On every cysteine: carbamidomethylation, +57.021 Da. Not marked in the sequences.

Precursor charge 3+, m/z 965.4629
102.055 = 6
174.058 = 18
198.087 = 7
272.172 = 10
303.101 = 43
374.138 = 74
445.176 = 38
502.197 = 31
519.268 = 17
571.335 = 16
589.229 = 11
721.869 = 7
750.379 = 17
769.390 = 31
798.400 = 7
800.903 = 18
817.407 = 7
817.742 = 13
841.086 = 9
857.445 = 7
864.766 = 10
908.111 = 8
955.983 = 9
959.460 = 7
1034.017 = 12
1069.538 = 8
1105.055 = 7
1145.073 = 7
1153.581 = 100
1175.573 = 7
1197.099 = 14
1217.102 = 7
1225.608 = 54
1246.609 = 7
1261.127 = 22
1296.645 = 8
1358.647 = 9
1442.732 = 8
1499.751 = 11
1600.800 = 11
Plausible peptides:
1. [Acetyl]-MEAAGSPAATETGKYIASTQRPDGTWR	good, 90%
PTMs: acetylation on the N-terminus
Elemental formula: C123H192N36O43S
Monoisotopic mass: 2893.3665 Da
Error: +0.1 ppm
Share of listed intensity explained: 70%
Cleavages seen: 10 of 26
Protein match: Partner of Y14 and mago (PYM1, Q9BRP8)
Protein positions: 1-27
Species: Homo sapiens
Precursor neutral mass: 2893.367 Da
Order not shown by the fragments: T10-D23, G24-R27
Interpreted peaks: y4 at 519.268, y18++ at 1034.017, y19++ at 1069.538, y20++ at 1105.055, y21++ at 1153.581, y22++ at 1197.099, y23++ at 1225.608, y24++ at 1261.127, y24+++ at 841.086, y25++ at 1296.645, y25+++ at 864.766, b1 at 174.058, b2 at 303.101, b3 at 374.138, b4 at 445.176, b5 at 502.197, b6 at 589.229, y21-NH3++ at 1145.073, y23-NH3++ at 1217.102, precursor-H2O+++ at 959.460, imm(E) at 102.055

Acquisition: The sample was sourced from Homo sapiens. Peptides were produced with trypsin as the protease. Fragmentation type: HCD.